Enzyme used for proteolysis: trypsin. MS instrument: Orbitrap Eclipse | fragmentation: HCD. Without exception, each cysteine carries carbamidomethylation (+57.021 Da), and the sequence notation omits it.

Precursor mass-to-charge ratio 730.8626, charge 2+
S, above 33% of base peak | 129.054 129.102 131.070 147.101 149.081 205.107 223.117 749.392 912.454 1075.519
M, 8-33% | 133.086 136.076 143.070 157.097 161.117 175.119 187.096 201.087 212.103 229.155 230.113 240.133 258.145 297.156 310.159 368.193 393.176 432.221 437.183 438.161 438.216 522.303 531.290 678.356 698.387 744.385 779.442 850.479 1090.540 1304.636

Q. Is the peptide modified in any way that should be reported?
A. No modifications to list.

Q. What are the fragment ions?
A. 175.119 y1, 432.221 y3, 531.290 y4, 678.356 y5, 749.392 y6, 912.454 y7, 1075.519 y8, 1304.636 y10, 157.097 b2, 258.145 b3, 240.133 b3-H2O, 368.193 b4-H2O, 129.102 a2, 393.176 int(TQY), 136.076 immonium Y

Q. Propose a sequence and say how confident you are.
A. GVTQYYAFVQER (0.99)

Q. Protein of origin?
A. ATP-dependent RNA helicase me31b (me31B, P23128), residues 269 to 280.